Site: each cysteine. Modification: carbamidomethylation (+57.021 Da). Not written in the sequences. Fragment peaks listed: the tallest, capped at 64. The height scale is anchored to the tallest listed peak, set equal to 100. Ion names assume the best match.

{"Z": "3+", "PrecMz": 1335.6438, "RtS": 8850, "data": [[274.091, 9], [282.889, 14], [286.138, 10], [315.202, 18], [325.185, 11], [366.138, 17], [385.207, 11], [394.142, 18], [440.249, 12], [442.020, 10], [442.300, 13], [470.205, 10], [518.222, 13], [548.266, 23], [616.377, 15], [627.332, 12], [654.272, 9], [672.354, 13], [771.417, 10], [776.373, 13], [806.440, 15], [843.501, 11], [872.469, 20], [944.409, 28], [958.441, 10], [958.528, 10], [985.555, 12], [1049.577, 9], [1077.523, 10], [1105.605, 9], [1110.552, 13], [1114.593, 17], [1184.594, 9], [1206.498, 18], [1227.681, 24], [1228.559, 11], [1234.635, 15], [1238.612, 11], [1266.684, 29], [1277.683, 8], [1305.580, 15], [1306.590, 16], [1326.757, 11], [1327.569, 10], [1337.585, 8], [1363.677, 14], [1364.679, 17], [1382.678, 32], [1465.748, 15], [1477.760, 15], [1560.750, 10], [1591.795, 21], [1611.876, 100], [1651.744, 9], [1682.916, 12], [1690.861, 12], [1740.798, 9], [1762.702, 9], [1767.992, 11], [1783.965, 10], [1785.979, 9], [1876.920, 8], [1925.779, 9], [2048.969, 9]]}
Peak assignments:
ion	m/z
y3	315.202
y6	672.354
y7	771.417
y8	872.469
y9	985.555
y10	1114.593
y11	1227.681
y12	1326.757
y15	1611.876
y15^2	806.440
y16	1682.916
y17	1783.965
b13	1337.585
b16	1651.744
b5-H2O	440.249
b10-H2O	958.441
internal PST	286.138
internal PSTV	385.207
internal PSTVIE	627.332
Peptide call: TISGVSQSSETMESINGPSAEETAPSTVIELTVDELAPK
Probability: 90%
Formula: C168H278N42O68S; Monoisotopic mass: 4003.9307 Da; Precursor mass error: -5.3 ppm; Matched intensity: 35%; Bond coverage: 13 of 38; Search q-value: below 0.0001; Organism: Sparus aurata; Order not fixed by the main ion series: T1-E13, S14-N16, G17-E22, P25-T27, D34-L36, A37-K39

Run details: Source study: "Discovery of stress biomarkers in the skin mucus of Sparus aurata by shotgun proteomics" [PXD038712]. Sample origin: Sparus aurata. Sample conditions: material: skin mucus; treatment: hypoxia. Proteolytic enzyme: trypsin. Instrument | Q Exactive.